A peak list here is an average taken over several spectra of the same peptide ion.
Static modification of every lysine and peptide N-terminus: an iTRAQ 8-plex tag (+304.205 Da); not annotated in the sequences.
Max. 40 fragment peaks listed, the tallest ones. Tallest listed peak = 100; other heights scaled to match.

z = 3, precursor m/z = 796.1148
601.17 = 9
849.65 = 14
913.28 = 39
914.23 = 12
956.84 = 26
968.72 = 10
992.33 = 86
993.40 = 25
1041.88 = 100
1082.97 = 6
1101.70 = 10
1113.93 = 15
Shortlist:
- VASPAQAQEVHDELRK	0.90
Mods: only the fixed ones
Chemical formula: C89[13C]14H172N30[15N]2O32
Matched intensity: 55%
Bond coverage: 7 of 15
Protein match: Triosephosphate isomerase, cytosolic (CTIMC, P48491)
Order not shown by the fragments: P4-E9, H11-D12, E13-R15
Fragment matches:
| m/z | ion |
|---|---|
| 601.17 | y7 2+ |
| 849.65 | y4 |
| 913.28 | y13 2+ |
| 956.84 | y14 2+ |
| 968.72 | b15 2+ |
| 992.33 | y15 2+ |
| 1101.70 | y6 |

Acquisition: The sample under study is from Arabidopsis thaliana. Fragmented using CID. Fragment tolerance: 0.5 m/z.